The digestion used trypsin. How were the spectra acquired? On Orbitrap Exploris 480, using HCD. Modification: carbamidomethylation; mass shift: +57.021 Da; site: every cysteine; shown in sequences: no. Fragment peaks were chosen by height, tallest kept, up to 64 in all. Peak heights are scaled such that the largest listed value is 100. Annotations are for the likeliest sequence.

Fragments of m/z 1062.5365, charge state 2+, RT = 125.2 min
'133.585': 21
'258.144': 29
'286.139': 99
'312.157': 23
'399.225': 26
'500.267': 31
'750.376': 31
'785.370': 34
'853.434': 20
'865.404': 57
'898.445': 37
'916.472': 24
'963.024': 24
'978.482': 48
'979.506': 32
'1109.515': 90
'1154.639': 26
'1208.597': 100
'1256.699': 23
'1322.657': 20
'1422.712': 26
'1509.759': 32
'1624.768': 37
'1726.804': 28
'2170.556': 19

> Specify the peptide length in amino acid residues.
Its length is 20 residues.

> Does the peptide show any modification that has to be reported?
No, none.

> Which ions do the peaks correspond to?
| m/z | ion |
|---|---|
| 258.144 | a3 |
| 286.139 | b3 |
| 399.225 | b4 |
| 500.267 | b5 |
| 750.376 | y7 |
| 785.370 | b8-H2O |
| 865.404 | y8 |
| 898.445 | b9-H2O |
| 916.472 | b9 |
| 978.482 | y9 |
| 1109.515 | y10 |
| 1208.597 | y11 |
| 1422.712 | y13 |
| 1509.759 | y14 |
| 1624.768 | y15 |

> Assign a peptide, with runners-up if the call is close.
DGLLTDSTIVMLDGEQAFAK
ID confidence: good, 90%

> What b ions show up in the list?
b3, b4, b5 and b9.

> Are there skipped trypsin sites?
Zero missed sites.

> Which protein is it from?
Precorrin-6A synthase [deacetylating] (cobF, Q1M5A3, Rhizobium johnstonii), residues 174 to 193; it is shared, with other genes numbering 1.

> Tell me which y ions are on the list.
y7, y8, y9, y10, y11, y13, y14 and y15.